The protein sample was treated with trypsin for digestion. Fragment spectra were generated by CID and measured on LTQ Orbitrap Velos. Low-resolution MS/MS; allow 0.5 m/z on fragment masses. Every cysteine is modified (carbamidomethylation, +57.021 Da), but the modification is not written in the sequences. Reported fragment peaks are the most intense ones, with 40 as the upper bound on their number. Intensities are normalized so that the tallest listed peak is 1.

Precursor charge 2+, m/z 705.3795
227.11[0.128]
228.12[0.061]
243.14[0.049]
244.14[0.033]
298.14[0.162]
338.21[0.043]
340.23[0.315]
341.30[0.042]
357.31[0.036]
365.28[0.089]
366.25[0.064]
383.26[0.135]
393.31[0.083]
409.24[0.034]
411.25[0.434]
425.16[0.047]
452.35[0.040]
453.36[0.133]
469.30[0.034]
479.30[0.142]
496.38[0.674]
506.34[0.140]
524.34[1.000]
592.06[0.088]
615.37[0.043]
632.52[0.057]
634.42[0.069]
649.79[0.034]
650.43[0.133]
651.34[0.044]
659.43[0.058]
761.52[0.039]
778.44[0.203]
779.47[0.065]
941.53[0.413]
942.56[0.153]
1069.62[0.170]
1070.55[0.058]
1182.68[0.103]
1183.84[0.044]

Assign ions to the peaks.
y_5	650.43
y_6 +Q	778.44
y_7 +Y	941.53
y_8 +Q	1069.62
y_9 +L	1182.68
y_9^2+	592.06
b_3 +LNL	341.30
b_4 +Q	469.30
y_3-H2O	357.31
y_6-NH3	761.52
b_4-NH3	452.35
b_5-NH3	615.37
y_5 isotope	651.34
y_6 isotope	779.47
y_7 isotope	942.56
y_8 isotope	1070.55
y_9 isotope	1183.84

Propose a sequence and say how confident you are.
* LNLQYQFQEVK: 99%

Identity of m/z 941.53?
m/z 941.53 = y_7; the last 7 residues (YQFQEVK), charge 1+.